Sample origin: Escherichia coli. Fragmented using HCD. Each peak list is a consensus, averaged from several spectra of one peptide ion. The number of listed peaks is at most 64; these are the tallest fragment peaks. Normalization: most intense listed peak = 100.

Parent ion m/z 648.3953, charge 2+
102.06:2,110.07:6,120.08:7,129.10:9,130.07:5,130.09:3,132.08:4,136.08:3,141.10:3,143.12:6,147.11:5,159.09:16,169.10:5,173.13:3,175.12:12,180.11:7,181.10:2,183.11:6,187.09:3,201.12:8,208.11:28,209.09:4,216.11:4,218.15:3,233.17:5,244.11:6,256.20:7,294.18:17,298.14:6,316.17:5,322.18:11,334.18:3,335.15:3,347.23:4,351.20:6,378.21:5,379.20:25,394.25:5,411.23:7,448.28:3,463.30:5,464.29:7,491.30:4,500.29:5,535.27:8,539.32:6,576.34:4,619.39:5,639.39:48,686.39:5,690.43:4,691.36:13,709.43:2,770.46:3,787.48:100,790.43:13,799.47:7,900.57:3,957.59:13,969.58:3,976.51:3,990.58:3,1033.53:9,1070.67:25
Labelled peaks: 120.08 Imm-F, 141.10 internal PA-CO, 169.10 internal PA, 175.12 y1, 208.11 b2-H2O, 209.09 b2-NH3, 316.17 internal PAF, 322.18 b3-NH3, 378.21 b4-H2O, 379.20 b4-NH3, 394.25 y7^2+, 491.30 b5-H2O, 500.29 internal PAFLA, 619.39 y5, 639.39 parent-H2O^2+, 690.43 y6, 770.46 y7-NH3, 787.48 y7, 900.57 y8, 957.59 y9, 990.58 b10-H2O, 1070.67 y10
Possible sequences:
  QPLGIPAFLAIR | 0.99
Mods: none
Chemical formula: C62H102N16O14
Monoisotopic mass: 1294.7761 Da
Bonds covered: 7 of 11